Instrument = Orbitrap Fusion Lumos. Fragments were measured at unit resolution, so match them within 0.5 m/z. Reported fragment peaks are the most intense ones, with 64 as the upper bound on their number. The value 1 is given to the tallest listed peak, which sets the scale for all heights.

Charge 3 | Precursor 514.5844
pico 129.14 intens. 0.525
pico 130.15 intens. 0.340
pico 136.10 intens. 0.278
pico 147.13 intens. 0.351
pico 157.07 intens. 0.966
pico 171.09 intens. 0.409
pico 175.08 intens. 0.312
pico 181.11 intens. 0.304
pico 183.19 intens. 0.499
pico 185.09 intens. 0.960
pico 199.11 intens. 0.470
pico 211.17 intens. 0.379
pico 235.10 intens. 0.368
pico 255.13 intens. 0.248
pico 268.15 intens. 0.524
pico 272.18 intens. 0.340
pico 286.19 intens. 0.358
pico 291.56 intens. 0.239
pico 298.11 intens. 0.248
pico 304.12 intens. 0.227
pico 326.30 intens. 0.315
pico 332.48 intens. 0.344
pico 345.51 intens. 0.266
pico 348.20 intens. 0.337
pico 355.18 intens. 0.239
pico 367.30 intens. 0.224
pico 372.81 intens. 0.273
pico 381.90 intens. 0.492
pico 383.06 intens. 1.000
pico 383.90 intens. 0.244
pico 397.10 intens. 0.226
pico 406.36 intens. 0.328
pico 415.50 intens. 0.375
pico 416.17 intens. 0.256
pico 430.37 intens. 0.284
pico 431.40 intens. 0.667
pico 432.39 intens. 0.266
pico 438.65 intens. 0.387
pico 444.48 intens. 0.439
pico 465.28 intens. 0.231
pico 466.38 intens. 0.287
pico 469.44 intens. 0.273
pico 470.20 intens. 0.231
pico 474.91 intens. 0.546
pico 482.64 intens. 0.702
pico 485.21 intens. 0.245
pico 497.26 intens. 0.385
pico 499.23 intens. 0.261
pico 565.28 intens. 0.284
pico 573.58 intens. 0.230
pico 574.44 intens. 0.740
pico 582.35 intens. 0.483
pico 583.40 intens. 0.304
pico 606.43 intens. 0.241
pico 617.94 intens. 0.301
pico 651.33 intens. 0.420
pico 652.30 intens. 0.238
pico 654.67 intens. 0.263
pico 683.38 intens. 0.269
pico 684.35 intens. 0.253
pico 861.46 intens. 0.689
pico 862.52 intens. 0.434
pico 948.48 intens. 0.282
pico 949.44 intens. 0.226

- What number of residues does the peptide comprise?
  Peptide length = 14 residues.

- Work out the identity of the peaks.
  y1 (147.13); y3 (348.20); y4 (485.21); y5 (582.35); y10 2+ (574.44); b2 (211.17); b3 (298.11); y1-H2O (129.14); y6-H3PO4 (651.33); y9-H3PO4 (948.48); a2 (183.19); a4 (367.30); y6-H3PO4 M+1 (652.30)

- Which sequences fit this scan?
    LPSPTSPLS(ph)PHSNK (98%)

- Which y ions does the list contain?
  y1, y3, y4, y5 and y10.

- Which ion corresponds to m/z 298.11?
  The ion observed at m/z 298.11 is b3. It represents the first 3 residues (LPS), charge 1+.

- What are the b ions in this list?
  b2 and b3.